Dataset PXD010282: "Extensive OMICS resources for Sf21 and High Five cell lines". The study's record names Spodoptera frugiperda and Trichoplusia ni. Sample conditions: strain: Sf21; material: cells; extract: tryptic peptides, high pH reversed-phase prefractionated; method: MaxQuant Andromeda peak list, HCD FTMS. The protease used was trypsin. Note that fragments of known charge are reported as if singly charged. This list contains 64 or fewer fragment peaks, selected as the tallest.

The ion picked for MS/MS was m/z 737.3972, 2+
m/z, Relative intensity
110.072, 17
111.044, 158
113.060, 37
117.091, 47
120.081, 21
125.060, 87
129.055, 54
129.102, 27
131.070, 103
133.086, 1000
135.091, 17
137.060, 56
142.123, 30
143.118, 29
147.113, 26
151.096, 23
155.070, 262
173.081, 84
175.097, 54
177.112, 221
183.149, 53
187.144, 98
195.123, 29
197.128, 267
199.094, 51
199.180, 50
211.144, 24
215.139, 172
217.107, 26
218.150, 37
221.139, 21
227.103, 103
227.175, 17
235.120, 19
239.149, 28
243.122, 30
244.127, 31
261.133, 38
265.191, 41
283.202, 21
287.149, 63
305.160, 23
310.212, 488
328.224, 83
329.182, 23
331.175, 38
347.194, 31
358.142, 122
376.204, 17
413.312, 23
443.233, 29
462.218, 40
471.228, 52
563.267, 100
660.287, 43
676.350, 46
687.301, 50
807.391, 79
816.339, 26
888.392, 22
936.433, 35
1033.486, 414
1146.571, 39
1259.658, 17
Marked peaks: y1 +K (147.113), y2 +A (218.150), y3 +E (347.194), y4 +D (462.218), y5 +T (563.267), y6 +I (676.350), y7 +M (807.391), y8 +E (936.433), y9 +P (1033.486), y10 +L (1146.571), y11 +L (1259.658), b2 +IT (215.139), b3 +L (328.224), y1-H2O (129.102), y3-H2O (329.182), b2-H2O (197.128), b3-H2O (310.212), a2 (187.144), internal PEM (358.142), internal LPEM (471.228), internal PEMITD (687.301)
Suggested sequence: ITLLPEMITDEAK
Confidence in the match: 0.99
Runners-up: nothing close
Mods: none | Elemental formula: C65H112N14O22S | Bonds covered: 11 of 12 | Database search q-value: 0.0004